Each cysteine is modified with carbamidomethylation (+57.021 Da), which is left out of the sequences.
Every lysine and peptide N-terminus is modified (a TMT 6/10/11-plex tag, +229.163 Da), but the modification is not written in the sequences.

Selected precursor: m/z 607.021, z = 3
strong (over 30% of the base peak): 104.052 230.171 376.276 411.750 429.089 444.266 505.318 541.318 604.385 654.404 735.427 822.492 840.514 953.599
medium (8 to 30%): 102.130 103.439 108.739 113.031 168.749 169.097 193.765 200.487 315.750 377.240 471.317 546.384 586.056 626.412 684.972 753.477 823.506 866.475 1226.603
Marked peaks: Imm-M (104.052), whole tag (230.171), y1 (376.276), b2 (444.266), y2 (505.318), b3 (541.318), y3 (604.385), a4 (626.412), b4 (654.404), y4 (735.427), b5 (753.477), b6-H2O (822.492), b6 (840.514), y5 (866.475), b7 (953.599)
Assignment: VDPLVSLMMVEK
Probability correct: 0.99
Other contenders: -
Modifications: only the fixed ones; Formula: C76[13C]8H145N15[15N]2O22S2; Calculated mass: 1818.0401 Da; Matched intensity: 71%; Backbone bonds with an ion: 10 of 11; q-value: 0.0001; Protein match: 26S proteasome regulatory subunit 8 (Psmc5, P62198); Taxon: Rattus norvegicus

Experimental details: Taxonomy: Rattus norvegicus. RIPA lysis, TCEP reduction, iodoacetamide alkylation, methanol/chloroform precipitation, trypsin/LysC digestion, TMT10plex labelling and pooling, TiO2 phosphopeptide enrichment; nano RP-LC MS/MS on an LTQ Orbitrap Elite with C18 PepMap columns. Sample details: strain: INS-1E; material: cell lysate; medium: Krebs-Ringer bicarbonate HEPES buffer; multiplexed conditions: high glucose 16.7 mM and low glucose 2.5 mM at 5, 30 and 60 min. Protein digestion was performed with trypsin. Measured on LTQ Orbitrap Elite.